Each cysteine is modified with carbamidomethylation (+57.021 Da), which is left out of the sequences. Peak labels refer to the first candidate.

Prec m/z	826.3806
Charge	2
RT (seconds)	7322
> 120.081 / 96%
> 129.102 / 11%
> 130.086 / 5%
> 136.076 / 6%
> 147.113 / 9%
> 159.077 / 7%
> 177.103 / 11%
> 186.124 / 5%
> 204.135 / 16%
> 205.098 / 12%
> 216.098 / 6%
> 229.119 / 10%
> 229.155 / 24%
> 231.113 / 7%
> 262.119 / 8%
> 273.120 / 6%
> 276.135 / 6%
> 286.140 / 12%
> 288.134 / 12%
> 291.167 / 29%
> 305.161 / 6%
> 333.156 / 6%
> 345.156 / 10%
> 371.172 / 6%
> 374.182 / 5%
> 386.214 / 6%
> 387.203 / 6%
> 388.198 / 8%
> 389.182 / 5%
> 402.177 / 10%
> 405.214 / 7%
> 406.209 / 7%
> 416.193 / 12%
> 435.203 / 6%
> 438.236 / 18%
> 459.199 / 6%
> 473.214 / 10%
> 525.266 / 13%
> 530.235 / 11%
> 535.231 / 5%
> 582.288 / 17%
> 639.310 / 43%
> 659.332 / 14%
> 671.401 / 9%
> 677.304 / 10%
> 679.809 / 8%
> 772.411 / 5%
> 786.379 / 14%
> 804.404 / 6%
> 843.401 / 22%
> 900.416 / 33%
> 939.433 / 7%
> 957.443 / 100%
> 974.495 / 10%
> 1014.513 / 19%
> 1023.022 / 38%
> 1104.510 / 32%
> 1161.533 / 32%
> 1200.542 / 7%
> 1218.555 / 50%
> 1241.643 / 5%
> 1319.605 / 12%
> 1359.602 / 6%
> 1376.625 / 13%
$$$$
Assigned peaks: y1 +K (147.113) | y2 +G (204.135) | y3 +S (291.167) | y4 +F (438.236) | y5 +S (525.266) | y6 +G (582.288) | y7 +G (639.310) | y8 +F (786.379) | y9 +G (843.401) | y10 +G (900.416) | y11 +G (957.443) | y12 +F (1104.510) | y13 +G (1161.533) | y14 +G (1218.555) | y15 +T (1319.605) | y16 +G (1376.625) | b3 +AGF (276.135) | b4 +G (333.156) | y1-H2O (129.102) | y1-NH3 (130.086) | y2-H2O (186.124) | y11-H2O (939.433) | y14-H2O (1200.542) | y16-NH3 (1359.602) | y16-H2O++ (679.809) | b5-H2O (416.193) | b6-H2O (473.214) | b7-H2O (530.235) | b8-H2O (677.304) | a4 (305.161) | internal-GT (159.077) | internal-GF-CO (177.103) | internal-GF (205.098) | internal-GTG (216.098) | internal-GFG (262.119) | internal-GTGG (273.120) | imm(F) (120.081)
Peptide matches:
1) AGFGTGGFGGGFGGSFSGK	0.99
Modified residues: none
Chemical formula: C75H102N20O23
Calculated monoisotopic mass: 1650.7427 Da
Backbone bonds with an ion: 16 of 18
Observed mass: 1650.747 Da
Order taken from the database: A1-F3

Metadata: The biological source of the sample is Homo sapiens. Sample conditions: material: stimulated saliva; extract: LysC and trypsin digest; method: nano-LC C18 reversed phase, Q Exactive HF, top12 DDA HCD. Fragment ions were generated by HCD.